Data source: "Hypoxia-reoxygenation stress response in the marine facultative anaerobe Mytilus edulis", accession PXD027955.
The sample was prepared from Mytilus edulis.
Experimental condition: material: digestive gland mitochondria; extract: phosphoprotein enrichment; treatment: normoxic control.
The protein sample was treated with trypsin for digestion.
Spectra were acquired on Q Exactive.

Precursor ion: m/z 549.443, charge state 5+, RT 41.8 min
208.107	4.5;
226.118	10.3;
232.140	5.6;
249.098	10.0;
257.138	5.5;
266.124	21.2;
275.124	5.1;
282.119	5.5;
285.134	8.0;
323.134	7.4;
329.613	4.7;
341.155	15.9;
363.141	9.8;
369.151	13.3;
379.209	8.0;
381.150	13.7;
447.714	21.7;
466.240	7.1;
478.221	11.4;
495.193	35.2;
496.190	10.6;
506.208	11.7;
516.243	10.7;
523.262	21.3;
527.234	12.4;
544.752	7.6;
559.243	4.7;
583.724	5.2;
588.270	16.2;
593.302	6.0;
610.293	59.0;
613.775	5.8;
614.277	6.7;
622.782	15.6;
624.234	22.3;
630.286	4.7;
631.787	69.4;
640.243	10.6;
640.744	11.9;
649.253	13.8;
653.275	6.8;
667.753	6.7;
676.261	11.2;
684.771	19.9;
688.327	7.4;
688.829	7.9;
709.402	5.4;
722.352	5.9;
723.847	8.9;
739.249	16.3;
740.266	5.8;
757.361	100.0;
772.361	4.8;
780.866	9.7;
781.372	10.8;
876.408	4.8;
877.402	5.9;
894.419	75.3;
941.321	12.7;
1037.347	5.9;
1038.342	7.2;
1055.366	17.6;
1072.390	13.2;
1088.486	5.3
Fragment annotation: y2 232.140 | y3 379.209 | y4 466.240 | y5 523.262 | y6 610.293 | y7 757.361 | y8 894.419 | y8++ 447.714 | y9++ 516.243 | y10++ 544.752 | y11++ 588.270 | y12++ 631.787 | y13++ 688.327 | y14++ 723.847 | y15++ 780.866 | b2 266.124 | b3 381.150 | b4 495.193 | b5 624.234 | b8 941.321 | b9 1055.366 | b11++ 649.253 | b12++ 684.771 | y8-H2O 876.408 | y12-H2O++ 622.782 | b2-NH3 249.098 | b3-H2O 363.141 | b9-H2O 1037.347 | b9-NH3 1038.342 | b10-NH3++ 583.724 | b11-H2O++ 640.243 | b11-NH3++ 640.744 | b12-NH3++ 676.261 | HF-CO internal 257.138 | HH internal 275.124 | SGH internal 282.119 | HF internal 285.134 | SSGH internal 369.151 | y13++ iso1 688.829 | y15++ iso1 781.372
Peptide matches: {"HQDNEDSDNKNALSSGHHFSGSFGR": "99%"}
Bond coverage: 20 of 24 | From protein: Apextrin C-terminal domain-containing protein (MEDL_66263, A0A8S3VEZ4) | Location: 44-68 | Species: Mytilus edulis | Measured neutral mass: 2742.179 Da | Residues the ladder does not order: H1-Q2, D6-D8, G24-R25